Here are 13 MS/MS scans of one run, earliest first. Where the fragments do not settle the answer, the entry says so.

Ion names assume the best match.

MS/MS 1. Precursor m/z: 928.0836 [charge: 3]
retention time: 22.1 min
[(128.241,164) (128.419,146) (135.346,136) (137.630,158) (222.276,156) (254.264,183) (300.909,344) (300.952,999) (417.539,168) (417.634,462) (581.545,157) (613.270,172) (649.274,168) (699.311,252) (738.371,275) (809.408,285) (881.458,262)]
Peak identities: -
ID: no peptide assigned
Observed mass: 2781.229 Da

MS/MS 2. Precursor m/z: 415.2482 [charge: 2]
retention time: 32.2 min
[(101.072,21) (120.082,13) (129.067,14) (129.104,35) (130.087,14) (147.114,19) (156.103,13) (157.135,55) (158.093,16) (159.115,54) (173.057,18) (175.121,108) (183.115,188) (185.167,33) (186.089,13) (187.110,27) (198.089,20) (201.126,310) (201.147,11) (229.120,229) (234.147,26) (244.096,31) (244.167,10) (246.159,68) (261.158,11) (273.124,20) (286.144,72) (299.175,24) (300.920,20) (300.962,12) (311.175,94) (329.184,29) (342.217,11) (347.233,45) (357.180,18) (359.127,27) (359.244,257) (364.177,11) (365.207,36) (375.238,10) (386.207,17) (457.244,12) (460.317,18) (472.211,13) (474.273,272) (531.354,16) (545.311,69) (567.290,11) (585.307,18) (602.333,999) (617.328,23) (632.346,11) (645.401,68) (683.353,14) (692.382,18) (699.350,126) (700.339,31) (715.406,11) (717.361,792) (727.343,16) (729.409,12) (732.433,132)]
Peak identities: 175.121: y1, 246.159: y2, 359.244: y3, 617.328: y5, 158.093: y1-17, 342.217: y3-17, 185.167: a2
ID: VIEELAR [0.35]
Observed mass: 828.482 Da

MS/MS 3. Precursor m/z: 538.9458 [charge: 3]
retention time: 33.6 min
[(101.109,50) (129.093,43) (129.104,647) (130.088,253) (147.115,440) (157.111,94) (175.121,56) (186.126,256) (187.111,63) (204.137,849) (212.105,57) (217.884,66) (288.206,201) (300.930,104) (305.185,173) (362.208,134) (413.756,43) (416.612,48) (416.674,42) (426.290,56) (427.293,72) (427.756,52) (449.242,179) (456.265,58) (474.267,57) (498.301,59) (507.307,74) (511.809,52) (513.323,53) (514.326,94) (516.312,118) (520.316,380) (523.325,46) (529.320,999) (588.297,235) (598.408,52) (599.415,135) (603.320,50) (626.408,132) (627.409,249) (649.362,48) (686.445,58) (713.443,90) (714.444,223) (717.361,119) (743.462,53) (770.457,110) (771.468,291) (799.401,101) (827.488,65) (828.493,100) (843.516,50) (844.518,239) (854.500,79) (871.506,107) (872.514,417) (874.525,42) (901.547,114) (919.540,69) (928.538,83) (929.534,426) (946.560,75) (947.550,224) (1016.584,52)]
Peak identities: 175.121: y1, 288.206: y2, 474.267: y4, 603.320: y5, 717.361: y6, 588.297: b5, 799.401: b7, 157.111: y1-18, 456.265: y4-18
ID: RVMSNPNVNEADIR [0.90]
Modified residues: none; Monoisotopic mass: 1613.7944 Da; Precursor error: +13.1 ppm; Observed mass: 1613.816 Da; Order taken from the database: R1-N5, P6-N7, A11-D12
Apparently also in the isolation window: RLGVSLSGTGK (2+, m/z 537.82): 147.115: y1, 204.137: y2, 305.185: y3, 362.208: y4, 426.290: b4, 449.242: y5, 513.323: b5, 626.408: b6, 649.362: y7, 770.457: b8, 871.506: b9, 928.538: b10

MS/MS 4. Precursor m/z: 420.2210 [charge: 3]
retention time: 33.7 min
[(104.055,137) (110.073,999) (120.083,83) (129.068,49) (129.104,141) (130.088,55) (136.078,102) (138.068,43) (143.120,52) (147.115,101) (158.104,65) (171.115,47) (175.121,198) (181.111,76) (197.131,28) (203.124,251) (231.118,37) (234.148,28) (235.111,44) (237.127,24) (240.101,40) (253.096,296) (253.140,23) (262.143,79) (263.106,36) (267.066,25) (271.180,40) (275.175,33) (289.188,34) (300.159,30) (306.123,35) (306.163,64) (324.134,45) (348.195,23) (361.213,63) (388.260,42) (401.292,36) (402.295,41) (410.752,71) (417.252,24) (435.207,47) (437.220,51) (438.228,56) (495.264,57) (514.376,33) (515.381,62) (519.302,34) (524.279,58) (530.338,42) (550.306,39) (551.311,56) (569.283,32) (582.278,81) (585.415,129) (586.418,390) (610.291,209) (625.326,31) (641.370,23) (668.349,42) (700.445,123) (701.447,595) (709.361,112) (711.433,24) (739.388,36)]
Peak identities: 147.115: y1, 262.143: y2, 361.213: y3, 181.111: y3^2, 524.279: y4, 625.326: y5, 129.104: y1-18, 130.088: y1-17, 120.083: imm F, 136.078: imm Y
ID: AKDFATTYVDK [0.90]
Modified residues: none; Monoisotopic mass: 1257.6241 Da; Precursor error: +13.5 ppm; Observed mass: 1257.641 Da; Order taken from the database: A1-T6
Apparently also in the isolation window: HDAIILR (2+, m/z 419.26): 175.121: y1, 253.096: b2, 324.134: b3, 401.292: y3, 437.220: b4, 514.376: y4, 550.306: b5, 585.415: y5, 700.445: y6

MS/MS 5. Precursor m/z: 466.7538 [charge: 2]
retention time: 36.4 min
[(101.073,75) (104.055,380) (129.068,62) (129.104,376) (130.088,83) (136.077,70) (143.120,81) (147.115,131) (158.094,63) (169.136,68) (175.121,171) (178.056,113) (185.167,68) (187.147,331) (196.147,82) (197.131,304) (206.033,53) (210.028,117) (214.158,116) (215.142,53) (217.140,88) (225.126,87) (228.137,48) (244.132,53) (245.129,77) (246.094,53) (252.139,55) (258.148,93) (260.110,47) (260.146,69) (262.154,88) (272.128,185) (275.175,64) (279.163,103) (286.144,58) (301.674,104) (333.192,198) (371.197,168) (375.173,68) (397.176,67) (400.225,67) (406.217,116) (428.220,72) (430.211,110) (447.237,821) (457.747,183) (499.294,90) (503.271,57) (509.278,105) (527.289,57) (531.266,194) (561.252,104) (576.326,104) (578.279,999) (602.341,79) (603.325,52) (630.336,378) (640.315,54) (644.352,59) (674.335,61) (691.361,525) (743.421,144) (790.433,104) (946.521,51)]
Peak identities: 147.115: y1, 275.175: y2, 406.217: y3, 576.326: y5, 527.289: b5, 129.104: y1-18, 130.088: y1-17, 258.148: y2-17, 225.126: b2-17, 397.176: b4-17, 509.278: b5-18, 640.315: b6-18, 101.073: a1, 214.158: a2, 499.294: a5, 457.747: precursor-18^2, 104.055: imm M
ID: QIDGLMQK [0.80]
Observed mass: 931.493 Da

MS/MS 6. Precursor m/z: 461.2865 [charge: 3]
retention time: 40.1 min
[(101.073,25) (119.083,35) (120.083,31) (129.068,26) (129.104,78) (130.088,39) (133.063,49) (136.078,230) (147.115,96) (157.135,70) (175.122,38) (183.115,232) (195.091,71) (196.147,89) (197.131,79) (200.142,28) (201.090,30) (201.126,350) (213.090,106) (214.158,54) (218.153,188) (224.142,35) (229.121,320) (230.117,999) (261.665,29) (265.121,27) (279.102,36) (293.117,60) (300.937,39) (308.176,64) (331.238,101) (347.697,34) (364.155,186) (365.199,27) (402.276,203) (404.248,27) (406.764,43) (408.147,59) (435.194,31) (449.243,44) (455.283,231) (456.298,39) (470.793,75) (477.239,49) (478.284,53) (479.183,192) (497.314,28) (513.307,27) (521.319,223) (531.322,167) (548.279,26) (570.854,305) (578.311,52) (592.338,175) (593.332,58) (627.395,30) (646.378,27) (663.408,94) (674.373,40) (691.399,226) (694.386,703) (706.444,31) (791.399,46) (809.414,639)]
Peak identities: 175.122: y1, 456.298: y4, 406.764: y7^2, 470.793: y8^2, 521.319: y9^2, 570.854: y10^2, 627.395: y11^2, 224.142: b2-18, 101.073: a1, 214.158: a2, 455.283: precursor-18^3
ID: QIVTQSLRPLAR [0.90]
Modified residues: none; Monoisotopic mass: 1380.8201 Da; Precursor error: +12.7 ppm; Observed mass: 1380.838 Da; Order taken from the database: S6-R8, P9-A11

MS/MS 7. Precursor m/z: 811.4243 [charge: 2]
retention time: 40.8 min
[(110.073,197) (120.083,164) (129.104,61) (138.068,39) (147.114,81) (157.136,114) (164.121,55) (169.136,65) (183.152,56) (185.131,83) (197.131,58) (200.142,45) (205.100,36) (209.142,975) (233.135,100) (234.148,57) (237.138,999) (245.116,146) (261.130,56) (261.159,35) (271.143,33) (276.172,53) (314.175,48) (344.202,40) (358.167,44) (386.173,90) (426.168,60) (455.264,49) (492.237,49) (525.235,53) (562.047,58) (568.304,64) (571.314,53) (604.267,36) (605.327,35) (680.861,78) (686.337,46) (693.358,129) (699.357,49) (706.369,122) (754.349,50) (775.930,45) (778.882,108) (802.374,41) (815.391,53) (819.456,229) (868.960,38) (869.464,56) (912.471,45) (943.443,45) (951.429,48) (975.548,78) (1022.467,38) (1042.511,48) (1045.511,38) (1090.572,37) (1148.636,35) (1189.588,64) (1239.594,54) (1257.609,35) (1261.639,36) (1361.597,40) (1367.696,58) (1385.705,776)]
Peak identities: 147.114: y1, 571.314: y5, 686.337: y6, 943.443: y8, 1042.511: y9, 1189.588: y10, 1385.705: y12, 693.358: y12^2, 237.138: b2, 129.104: y1-18, 1367.696: y12-18, 209.142: a2, 169.136: VP-28 internal, 197.131: VP internal, 344.202: PVF internal, 110.073: imm H, 120.083: imm F
ID: HVPVFVQEDMVGHK [0.90]
Modified residues: none; Monoisotopic mass: 1620.8082 Da; Precursor error: +15.9 ppm; Observed mass: 1620.834 Da; Order taken from the database: H1-V2, P3-V4, Q7-E8, M10-H13

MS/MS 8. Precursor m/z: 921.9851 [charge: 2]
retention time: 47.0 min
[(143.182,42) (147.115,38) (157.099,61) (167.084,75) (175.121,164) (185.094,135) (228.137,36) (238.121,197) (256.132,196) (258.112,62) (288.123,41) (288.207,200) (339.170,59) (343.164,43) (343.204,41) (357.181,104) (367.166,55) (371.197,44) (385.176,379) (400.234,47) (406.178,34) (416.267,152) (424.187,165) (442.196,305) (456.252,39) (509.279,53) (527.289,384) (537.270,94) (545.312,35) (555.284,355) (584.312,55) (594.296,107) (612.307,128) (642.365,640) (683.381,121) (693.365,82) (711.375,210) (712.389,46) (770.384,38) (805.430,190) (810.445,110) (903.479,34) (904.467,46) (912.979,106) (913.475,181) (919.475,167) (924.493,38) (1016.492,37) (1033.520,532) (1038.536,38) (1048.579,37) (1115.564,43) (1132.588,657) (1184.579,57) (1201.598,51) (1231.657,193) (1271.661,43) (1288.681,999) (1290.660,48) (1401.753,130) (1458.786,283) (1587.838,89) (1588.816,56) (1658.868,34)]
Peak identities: -
ID: unidentified
Observed mass: 1841.956 Da

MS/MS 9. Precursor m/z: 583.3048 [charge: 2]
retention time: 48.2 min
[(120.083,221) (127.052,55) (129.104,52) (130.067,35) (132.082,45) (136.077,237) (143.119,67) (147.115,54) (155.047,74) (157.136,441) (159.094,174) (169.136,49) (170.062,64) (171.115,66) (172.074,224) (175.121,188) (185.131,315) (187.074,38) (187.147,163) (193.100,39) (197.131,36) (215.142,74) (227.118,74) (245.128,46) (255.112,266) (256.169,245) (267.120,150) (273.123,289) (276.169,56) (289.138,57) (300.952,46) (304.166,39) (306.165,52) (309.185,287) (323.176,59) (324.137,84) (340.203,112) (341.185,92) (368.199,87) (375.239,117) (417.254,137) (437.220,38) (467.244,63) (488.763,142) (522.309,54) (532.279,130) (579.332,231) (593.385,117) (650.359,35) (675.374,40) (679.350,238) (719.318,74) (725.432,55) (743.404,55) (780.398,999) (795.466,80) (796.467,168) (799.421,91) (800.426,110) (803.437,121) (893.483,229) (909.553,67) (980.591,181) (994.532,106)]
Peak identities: -
ID: no peptide assigned
Observed mass: 1164.595 Da

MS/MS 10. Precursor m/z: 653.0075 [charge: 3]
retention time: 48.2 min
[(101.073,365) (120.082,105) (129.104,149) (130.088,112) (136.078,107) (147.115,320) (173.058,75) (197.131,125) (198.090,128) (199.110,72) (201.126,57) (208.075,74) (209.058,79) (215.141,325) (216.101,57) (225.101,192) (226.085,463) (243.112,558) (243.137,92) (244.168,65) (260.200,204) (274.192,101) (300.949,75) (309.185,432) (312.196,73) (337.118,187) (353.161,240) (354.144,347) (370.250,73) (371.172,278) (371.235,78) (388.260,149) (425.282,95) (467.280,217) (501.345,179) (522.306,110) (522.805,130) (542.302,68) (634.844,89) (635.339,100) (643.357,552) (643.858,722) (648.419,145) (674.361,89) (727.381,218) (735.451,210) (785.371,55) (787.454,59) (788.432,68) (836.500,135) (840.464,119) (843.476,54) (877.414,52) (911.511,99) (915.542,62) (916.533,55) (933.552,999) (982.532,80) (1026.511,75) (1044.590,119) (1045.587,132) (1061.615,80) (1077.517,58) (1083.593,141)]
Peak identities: 147.115: y1, 727.381: y7, 840.464: y8, 911.511: y9, 982.532: y10, 1083.593: y11, 542.302: y11^2, 243.137: b2, 129.104: y1-18, 130.088: y1-17, 215.141: a2
ID: ELTNDSTITAAIGSHIADK [0.90]
Modified residues: none; Monoisotopic mass: 1955.9800 Da; Precursor error: +10.6 ppm; Observed mass: 1956.001 Da; Order taken from the database: E1-L2, T3-I8, G13-D18
Apparently also in the isolation window: QNQPTSFLQIK (2+, m/z 652.36): 243.112: b2, 260.200: y2, 371.172: b3, 388.260: y3, 501.345: y4, 648.419: y5, 735.451: y6, 836.500: y7, 933.552: y8, 1061.615: y9

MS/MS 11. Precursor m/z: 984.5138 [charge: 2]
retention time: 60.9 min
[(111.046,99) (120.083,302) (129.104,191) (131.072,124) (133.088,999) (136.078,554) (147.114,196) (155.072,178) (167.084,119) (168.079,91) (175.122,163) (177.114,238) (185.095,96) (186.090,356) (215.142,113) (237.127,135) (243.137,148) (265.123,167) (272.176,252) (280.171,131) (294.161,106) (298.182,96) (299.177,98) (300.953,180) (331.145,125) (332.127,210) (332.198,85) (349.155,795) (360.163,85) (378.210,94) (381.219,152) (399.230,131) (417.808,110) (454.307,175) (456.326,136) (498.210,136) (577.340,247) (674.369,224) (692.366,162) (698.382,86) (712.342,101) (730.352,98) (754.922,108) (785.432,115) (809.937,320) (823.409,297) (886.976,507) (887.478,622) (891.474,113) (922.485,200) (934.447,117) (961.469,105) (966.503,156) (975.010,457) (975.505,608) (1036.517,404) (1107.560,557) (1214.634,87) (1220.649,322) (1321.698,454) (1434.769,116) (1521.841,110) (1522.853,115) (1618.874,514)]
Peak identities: -
ID: no confident match
Observed mass: 1967.013 Da

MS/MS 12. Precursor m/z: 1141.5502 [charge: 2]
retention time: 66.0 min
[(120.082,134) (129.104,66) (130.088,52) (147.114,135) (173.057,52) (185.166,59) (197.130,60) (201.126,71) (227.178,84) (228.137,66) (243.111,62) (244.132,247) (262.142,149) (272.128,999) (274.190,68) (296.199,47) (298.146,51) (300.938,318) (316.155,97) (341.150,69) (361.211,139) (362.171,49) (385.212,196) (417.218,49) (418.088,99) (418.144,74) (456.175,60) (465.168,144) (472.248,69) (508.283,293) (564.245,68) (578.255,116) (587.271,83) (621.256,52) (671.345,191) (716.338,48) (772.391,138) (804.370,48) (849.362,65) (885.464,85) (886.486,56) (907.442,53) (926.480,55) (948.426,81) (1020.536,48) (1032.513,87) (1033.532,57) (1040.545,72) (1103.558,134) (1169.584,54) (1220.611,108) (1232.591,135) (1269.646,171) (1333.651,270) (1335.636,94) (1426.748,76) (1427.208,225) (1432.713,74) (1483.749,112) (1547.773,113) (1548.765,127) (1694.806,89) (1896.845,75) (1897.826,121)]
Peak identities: -
ID: not identified
Observed mass: 2281.086 Da

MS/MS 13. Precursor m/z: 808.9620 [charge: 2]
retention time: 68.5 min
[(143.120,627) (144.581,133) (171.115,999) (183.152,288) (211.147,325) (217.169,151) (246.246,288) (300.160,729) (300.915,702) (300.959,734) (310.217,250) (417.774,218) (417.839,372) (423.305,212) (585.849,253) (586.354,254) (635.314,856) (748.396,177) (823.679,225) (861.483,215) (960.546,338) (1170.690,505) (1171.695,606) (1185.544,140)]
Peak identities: 635.314: y5, 748.396: y6, 861.483: y7, 960.546: y8, 1170.690: y10, 585.849: y10^2, 171.115: b2, 300.160: b3, 143.120: a2, 183.152: PI-28 internal, 211.147: PI internal, 310.217: PIV internal, 423.305: PIVI internal, 586.354: y10^2+i, 1171.695: y10+i
ID: GLEFPIVILPEFDK [0.99]
Modified residues: none; Monoisotopic mass: 1615.8861 Da; Precursor error: +14.4 ppm; Observed mass: 1615.909 Da; Order taken from the database: G1-L2, P5-I6, P10-K14

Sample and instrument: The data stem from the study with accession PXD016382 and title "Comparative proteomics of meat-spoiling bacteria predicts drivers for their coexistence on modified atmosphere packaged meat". Sample conditions: material: bacterial cells; medium: meat simulation medium; time: exponential growth phase. Digestion: trypsin. Data were collected with HCD fragmentation on Q Exactive HF-X.